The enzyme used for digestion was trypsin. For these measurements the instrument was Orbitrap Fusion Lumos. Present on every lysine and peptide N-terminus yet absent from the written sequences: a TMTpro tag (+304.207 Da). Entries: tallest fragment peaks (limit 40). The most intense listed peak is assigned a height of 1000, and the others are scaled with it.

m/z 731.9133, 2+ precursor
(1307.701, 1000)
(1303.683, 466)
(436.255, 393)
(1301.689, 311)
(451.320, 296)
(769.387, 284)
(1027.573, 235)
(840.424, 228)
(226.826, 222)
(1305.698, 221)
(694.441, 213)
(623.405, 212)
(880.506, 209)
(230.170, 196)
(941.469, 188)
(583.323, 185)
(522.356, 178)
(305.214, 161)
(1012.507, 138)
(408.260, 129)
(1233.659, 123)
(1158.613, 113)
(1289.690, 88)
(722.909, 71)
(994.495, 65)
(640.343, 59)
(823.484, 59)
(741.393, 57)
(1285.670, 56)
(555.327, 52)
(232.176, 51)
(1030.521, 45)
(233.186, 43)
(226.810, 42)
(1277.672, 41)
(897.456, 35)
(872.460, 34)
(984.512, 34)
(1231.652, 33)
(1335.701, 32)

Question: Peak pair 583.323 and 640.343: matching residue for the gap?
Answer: Subtraction gives 57.020, which matches the residue mass of glycine (G) (57.021).

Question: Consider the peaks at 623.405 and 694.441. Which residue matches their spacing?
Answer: That is a gap of 71.036, so it matches alanine (A) (residue mass 71.037).

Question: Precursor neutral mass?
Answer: The neutral mass is 1461.812 Da, from (m/z − 1.00728) × 2.

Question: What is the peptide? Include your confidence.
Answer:
* MFGEATAK (prob. 99%)

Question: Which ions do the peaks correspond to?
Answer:
| m/z | ion |
|---|---|
| 451.320 | y1 |
| 522.356 | y2 |
| 623.405 | y3 |
| 694.441 | y4 |
| 823.484 | y5 |
| 880.506 | y6 |
| 1027.573 | y7 |
| 436.255 | b1 |
| 583.323 | b2 |
| 640.343 | b3 |
| 769.387 | b4 |
| 840.424 | b5 |
| 941.469 | b6 |
| 1012.507 | b7 |
| 994.495 | b7-18 |
| 408.260 | a1 |
| 555.327 | a2 |
| 741.393 | a4 |
| 984.512 | a7 |
| 722.909 | p-18(2+) |
| 305.214 | intact tag |

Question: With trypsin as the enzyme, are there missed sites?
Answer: Missed sites: 0.